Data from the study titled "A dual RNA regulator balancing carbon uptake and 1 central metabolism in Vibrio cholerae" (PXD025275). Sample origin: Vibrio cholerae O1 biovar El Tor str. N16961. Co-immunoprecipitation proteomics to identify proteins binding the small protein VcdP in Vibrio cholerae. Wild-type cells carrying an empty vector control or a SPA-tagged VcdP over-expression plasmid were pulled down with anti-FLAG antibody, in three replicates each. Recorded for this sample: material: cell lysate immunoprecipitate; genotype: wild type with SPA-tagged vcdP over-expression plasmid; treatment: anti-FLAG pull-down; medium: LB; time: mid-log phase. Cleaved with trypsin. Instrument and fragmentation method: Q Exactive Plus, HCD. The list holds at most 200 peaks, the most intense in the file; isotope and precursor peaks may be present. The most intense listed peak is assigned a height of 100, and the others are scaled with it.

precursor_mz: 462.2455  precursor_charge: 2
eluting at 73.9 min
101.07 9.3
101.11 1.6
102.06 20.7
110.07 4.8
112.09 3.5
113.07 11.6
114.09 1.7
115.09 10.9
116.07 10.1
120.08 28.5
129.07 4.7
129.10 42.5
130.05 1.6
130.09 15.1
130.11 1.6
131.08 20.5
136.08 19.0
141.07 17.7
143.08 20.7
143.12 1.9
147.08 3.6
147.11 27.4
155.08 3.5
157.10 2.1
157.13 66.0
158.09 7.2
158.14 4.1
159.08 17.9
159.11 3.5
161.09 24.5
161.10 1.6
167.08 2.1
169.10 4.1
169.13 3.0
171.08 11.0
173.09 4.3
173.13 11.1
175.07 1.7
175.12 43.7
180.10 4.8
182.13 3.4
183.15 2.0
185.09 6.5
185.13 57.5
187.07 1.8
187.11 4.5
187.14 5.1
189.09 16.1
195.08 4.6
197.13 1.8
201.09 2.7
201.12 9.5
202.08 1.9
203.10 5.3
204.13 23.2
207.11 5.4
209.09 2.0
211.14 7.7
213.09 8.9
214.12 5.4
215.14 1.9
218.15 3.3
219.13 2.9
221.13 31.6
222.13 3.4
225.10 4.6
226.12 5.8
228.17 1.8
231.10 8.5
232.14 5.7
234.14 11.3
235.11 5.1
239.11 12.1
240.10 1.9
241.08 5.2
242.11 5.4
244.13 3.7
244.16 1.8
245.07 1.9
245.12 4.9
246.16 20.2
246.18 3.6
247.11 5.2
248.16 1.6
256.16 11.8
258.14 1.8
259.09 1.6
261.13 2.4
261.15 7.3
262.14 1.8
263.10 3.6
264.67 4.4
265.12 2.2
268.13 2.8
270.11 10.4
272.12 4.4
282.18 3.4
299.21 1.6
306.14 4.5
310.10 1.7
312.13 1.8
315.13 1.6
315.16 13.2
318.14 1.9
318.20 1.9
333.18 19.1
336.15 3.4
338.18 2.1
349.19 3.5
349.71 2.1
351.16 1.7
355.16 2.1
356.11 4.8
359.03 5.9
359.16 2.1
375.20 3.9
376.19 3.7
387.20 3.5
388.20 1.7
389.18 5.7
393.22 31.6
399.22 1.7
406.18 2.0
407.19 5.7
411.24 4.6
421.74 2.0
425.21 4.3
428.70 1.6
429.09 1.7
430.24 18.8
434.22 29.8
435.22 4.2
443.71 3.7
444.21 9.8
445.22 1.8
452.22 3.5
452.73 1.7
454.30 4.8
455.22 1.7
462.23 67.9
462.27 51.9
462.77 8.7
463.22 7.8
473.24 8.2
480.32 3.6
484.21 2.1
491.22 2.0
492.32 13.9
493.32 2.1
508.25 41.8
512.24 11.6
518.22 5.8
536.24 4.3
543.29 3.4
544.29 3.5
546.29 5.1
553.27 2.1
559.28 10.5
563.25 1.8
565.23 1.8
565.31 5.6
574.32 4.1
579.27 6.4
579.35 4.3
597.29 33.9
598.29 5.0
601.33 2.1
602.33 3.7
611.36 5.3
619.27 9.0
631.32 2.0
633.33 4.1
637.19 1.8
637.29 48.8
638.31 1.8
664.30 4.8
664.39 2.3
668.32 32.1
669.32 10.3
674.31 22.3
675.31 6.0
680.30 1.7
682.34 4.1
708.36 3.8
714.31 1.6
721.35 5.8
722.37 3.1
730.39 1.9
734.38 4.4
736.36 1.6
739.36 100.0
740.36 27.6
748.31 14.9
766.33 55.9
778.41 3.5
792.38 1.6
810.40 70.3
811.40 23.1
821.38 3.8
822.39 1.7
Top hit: IAAAYTEGK
Estimated confidence: almost certain, 99%
Modifications: none
Chemical formula: C41H66N10O14
Error: +0.5 ppm
Explained intensity: 36%
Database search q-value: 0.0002
Taxon: Vibrio cholerae
Order taken from the database: none
Fragment matches:
m/z 101.11: imm. K
m/z 102.06: imm. E
m/z 129.10: y1-H2O
m/z 130.09: y1-NH3
m/z 130.11: y1-H2O M+1
m/z 136.08: imm. Y
m/z 147.11: y1
m/z 157.13: a2
m/z 158.14: a2 M+1
m/z 185.13: b2
m/z 187.11: y2-NH3
m/z 204.13: y2
m/z 214.12: int AAA
m/z 228.17: a3
m/z 256.16: b3
m/z 306.14: int AAY
m/z 315.16: y3-H2O
m/z 318.14: int AYT-H2O
m/z 333.18: y3
m/z 336.15: int AYT
m/z 407.19: int AAYT
m/z 434.22: y4
m/z 435.22: y4 M+1
m/z 597.29: y5
m/z 598.29: y5 M+1
m/z 668.32: y6
m/z 669.32: y6 M+1
m/z 721.35: y7-H2O
m/z 739.36: y7
m/z 740.36: y7 M+1
m/z 792.38: y8-H2O
m/z 810.40: y8
m/z 811.40: y8 M+1